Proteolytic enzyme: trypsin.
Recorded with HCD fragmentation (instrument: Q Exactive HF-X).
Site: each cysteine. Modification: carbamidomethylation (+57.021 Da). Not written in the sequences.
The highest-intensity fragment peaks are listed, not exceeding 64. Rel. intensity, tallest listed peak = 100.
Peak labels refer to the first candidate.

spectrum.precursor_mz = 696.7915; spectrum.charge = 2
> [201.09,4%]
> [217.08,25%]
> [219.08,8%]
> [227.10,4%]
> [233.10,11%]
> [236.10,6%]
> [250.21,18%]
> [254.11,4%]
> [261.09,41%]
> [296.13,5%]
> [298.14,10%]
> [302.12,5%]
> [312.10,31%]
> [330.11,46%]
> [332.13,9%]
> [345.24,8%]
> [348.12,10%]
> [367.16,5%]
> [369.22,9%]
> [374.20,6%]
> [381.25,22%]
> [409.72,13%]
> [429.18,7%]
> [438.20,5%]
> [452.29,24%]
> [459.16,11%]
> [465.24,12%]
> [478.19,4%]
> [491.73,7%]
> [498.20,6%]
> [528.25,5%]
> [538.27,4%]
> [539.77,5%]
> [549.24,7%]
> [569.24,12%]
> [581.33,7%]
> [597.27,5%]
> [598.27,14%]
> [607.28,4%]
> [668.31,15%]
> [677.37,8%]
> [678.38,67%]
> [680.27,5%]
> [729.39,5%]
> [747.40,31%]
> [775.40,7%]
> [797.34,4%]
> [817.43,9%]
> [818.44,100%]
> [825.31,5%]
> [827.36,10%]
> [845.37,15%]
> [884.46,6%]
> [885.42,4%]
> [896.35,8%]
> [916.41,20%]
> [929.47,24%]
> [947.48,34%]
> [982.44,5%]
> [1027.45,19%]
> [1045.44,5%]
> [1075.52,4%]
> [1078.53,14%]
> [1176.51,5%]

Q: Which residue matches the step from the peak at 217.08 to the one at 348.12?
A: Measured gap 131.04 versus residue mass 131.04: a match to methionine (M).

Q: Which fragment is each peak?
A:
y2+ 250.21
y3+ 381.25
y4+ 452.29
y5+ 581.33
y6+ 678.38
y7+ 845.37
y8+ 916.41
b2+ 217.08
b3+ 348.12
y7-H3PO4+ 747.40
y7-H2O+ 827.36
y7-H3PO4++ 374.20
y8-H3PO4+ 818.44
y8-H3PO4++ 409.72
y9-H3PO4+ 947.48
y9-H2O+ 1027.45
y10-H3PO4+ 1078.53
y10-H3PO4++ 539.77
b3-H2O+ 330.11
b4-H2O+ 459.16
EA internal 201.09
SM internal 219.08
PE internal 227.10
ME-CO internal 233.10
ME internal 261.09
PEA internal 298.14
MEA internal 332.13
PEAM internal 429.18
PEAMV internal 528.25

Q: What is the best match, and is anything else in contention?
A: ESMEAS(+79.97)PEAMVK(+4.03) (confidence 99%)

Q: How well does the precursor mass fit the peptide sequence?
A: The calculated value is m/z 696.7899, and the resulting error is +2.3 ppm.